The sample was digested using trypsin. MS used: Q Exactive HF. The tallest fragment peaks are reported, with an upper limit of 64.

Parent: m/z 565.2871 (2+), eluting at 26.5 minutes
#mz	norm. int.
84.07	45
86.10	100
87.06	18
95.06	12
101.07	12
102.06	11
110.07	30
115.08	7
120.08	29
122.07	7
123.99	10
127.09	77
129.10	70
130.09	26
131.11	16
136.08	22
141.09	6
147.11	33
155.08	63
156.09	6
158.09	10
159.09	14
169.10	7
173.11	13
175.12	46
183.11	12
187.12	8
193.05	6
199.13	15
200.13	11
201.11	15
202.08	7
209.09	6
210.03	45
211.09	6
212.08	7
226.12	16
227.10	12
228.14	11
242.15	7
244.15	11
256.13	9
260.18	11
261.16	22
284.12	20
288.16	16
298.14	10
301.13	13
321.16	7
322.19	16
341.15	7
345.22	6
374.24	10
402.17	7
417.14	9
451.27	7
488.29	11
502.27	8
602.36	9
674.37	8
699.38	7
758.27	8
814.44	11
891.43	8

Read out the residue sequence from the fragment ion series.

The precursor ion (m/z 565.2871, charge 2+) has a neutral mass of 1128.560 Da.

y ladder, starting at 19.018 for water plus a proton, read from the C-terminus:
y1 147.11: +128.09 = K
y2 261.16: +114.05 = N
y3 374.24: +113.08 = L/I
y4 488.29: +114.05 = N
y5 674.37: +186.08 = W
Delta (MH+ - last y): 455.20 = unidentified residues

b ions in order from the N-terminus, measured from a proton (1.007):
b2 155.08: +154.07 = tentatively G + P, order unknown
b3 284.12: +129.04 = E

Across the two ladders, b 284.12 to the complement of y 674.37: 172.08 = tentatively A + T, order unknown

These singly charged ions give only part of the sequence: [154.07]E[172.08]WNLNK. Read L as L or I.

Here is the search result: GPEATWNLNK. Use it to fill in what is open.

GP accounts for the 154.07 gap (calc. 154.074).
AT accounts for the 172.08 gap (calc. 172.085).
Peptide mass: 1128.556 Da (calculated).

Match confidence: 99%
Peak assignments: 86.10 [L/I immonium], 102.06 [E immonium], 127.09 [a2], 130.09 [y1-17], 147.11 [y1], 155.08 [b2], 159.09 [W immonium], 256.13 [a3], 261.16 [y2], 284.12 [b3], 298.14 [int. PEA], 374.24 [y3], 488.29 [y4], 674.37 [y5]